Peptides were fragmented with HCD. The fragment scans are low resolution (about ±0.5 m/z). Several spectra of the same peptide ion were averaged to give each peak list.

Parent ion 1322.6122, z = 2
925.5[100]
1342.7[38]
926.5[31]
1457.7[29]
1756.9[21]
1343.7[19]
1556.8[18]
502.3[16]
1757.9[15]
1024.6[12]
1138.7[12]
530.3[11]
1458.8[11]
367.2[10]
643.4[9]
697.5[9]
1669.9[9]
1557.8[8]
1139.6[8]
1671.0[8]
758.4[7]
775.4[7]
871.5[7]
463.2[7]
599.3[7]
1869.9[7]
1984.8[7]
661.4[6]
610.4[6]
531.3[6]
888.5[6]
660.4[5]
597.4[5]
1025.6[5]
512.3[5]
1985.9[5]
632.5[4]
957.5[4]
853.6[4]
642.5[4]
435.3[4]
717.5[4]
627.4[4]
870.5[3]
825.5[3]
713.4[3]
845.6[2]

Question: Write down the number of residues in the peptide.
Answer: It contains 23 residues.

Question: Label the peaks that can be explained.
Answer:
463.2: y3
610.4: y4
697.5: y5
925.5: y7
1024.6: y8
1138.7: y9
1342.7: y11
1457.7: y12
1556.8: y13
1669.9: y14
1756.9: y15
1869.9: y16
660.4: b6
775.4: b7
888.5: b8
367.2: b4-NH3
530.3: b5-NH3
642.5: b6-H2O
643.4: b6-NH3
758.4: b7-NH3
870.5: b8-H2O
871.5: b8-NH3
957.5: b9-H2O
632.5: a6
926.5: y7+i
1025.6: y8+i
1139.6: y9+i
1343.7: y11+i
1458.8: y12+i
1557.8: y13+i
1671.0: y14+i
1757.9: y15+i

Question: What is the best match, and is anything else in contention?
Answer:
- NGPDYIDISLVDGFNVPMSFQC(cam)R	99%